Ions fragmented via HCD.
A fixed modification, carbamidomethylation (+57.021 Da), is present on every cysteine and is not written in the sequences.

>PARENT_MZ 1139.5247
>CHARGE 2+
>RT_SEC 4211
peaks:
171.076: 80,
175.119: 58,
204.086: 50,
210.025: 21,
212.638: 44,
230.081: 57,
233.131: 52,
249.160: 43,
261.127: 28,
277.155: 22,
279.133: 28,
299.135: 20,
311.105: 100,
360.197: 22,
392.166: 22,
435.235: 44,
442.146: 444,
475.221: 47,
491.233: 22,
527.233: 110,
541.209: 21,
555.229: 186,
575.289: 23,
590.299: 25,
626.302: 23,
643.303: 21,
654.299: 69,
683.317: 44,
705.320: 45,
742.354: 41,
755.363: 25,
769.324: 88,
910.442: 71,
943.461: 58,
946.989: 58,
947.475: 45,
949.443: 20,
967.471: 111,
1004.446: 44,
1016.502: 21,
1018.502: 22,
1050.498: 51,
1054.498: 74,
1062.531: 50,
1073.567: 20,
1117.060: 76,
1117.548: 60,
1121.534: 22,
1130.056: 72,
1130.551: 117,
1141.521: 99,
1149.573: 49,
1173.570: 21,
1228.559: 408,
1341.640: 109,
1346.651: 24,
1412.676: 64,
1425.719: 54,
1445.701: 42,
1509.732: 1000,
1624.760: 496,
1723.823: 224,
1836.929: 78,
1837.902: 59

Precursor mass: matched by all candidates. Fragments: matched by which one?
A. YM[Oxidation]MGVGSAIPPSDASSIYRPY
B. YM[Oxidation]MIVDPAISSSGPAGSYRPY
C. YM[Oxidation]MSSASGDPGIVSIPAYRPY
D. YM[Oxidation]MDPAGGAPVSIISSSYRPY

The answer is B, YM[Oxidation]MIVDPAISSSGPAGSYRPY. Match counts for b and y ions: 5 for A, 21 for B, 5 for C and 5 for D.

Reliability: 90%
Alternative assignments: YMM[Oxidation]IVDPAISSSGPAGSYRPY (prob. 5%)
Assignments for the first candidate: y2 (279.133), y3 (435.235), y6 (742.354), y8 (910.442), y9 (967.471), y10 (1054.498), y11 (1141.521), y12 (1228.559), y13 (1341.640), y14 (1412.676), y15 (1509.732), y15++ (755.363), y16 (1624.760), y17 (1723.823), y18 (1836.929), b2 (311.105), b3 (442.146), b4 (555.229), b5 (654.299), b6 (769.324), b9 (1050.498), y9-H2O (949.443), b4-CH4SO (491.233), b5-CH4SO (590.299), a4 (527.233), a5 (626.302), int M[Oxidation]MI (392.166)